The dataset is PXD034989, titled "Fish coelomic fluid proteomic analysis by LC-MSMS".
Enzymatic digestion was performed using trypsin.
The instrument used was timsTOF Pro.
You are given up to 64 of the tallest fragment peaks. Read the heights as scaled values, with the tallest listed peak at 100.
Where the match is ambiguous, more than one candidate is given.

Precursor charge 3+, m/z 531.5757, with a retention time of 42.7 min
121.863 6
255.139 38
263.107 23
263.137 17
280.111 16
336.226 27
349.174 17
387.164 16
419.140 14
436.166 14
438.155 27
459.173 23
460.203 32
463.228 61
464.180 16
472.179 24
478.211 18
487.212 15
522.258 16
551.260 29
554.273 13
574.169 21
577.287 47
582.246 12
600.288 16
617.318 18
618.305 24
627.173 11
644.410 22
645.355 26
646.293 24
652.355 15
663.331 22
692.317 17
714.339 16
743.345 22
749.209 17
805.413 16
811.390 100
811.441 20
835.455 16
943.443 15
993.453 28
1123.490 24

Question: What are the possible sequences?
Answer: C[+57.0215]FQFQAPHVESDK - secure, 99%

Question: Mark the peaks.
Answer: 349.174: y3+ | 478.211: y4+ | 577.287: y5+ | 714.339: y6+ | 811.390: y7+ | 436.166: b3+ | 460.203: y4-H2O+ | 993.453: y9-NH3+ | 419.140: b3-NH3+ | 280.111: a2+ | 463.228: int(PHVE) | 551.260: int(FQFQ)